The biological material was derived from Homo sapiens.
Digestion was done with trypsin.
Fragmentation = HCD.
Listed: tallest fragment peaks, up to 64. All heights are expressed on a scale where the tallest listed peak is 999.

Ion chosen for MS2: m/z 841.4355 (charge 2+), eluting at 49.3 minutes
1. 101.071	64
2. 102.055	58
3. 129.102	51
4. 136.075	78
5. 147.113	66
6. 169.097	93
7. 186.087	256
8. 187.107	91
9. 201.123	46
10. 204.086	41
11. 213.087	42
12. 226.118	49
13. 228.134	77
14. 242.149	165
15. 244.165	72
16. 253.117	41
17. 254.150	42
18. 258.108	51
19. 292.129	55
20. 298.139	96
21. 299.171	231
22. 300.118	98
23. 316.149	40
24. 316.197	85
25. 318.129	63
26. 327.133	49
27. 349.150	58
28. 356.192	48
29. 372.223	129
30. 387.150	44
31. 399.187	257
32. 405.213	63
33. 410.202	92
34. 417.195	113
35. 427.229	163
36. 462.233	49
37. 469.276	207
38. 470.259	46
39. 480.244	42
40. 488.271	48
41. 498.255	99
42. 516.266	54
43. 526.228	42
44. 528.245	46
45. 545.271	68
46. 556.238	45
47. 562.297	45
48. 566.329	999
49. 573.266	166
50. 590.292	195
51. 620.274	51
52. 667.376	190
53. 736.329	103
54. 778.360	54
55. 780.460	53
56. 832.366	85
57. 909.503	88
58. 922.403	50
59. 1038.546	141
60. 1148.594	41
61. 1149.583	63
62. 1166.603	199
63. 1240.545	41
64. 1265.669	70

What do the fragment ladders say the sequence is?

The uncharged mass of the precursor at m/z 841.4355 (2+) is 1680.856 Da.

Start at 19.018 (water plus a proton) and follow the y series from the C-terminus:
y1 147.113: +128.095 = K
y3 372.223: +225.110 = a gap that fits P + Q (order open)
y4 469.276: +97.053 = P
y5 566.329: +97.053 = P
y6 667.376: +101.047 = T
y7 780.460: +113.084 = L/I
y8 909.503: +129.043 = E
y9 1038.546: +129.043 = E
y10 1166.603: +128.057 = Q
y11 1265.669: +99.066 = V
The whole peptide (MH+) lies 416.19 above the last y ion, matching residues not identified by this step

From a start of one proton (1.007), the b ions read from the N-terminal end:
b2 187.107: +186.100 = a gap that fits S + V (order open)
b3 316.149: +129.042 = E
b4 417.195: +101.046 = T
b5 516.266: +99.071 = V

These singly charged ions give only part of the sequence: <gap 186.100>ETVQEELTPP<gap 225.110>K. Any L could be I.

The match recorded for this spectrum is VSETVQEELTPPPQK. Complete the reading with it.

186.100 Da is VS, whose residues add up to 186.100.
225.110 Da is PQ, whose residues add up to 225.111.
The peptide's calculated mass is 1680.857 Da.

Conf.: 99%
Fragment matches:
ion	m/z
imm. Q	101.071
imm. E	102.055
y1-H2O	129.102
y1	147.113
b2-H2O	169.097
b2	187.107
int. TV	201.123
int. PQ	226.118
int. VQ	228.134
int. QE	258.108
b3-H2O	298.139
int. SET-H2O	300.118
b3	316.149
int. SET	318.129
y3	372.223
int. QEE	387.150
b4-H2O	399.187
b4	417.195
y4	469.276
a5	488.271
b5-H2O	498.255
b5	516.266
y5	566.329
y6	667.376
y7	780.460
y8	909.503
y9	1038.546
y10-H2O	1148.594
y10-NH3	1149.583
y10	1166.603
y11	1265.669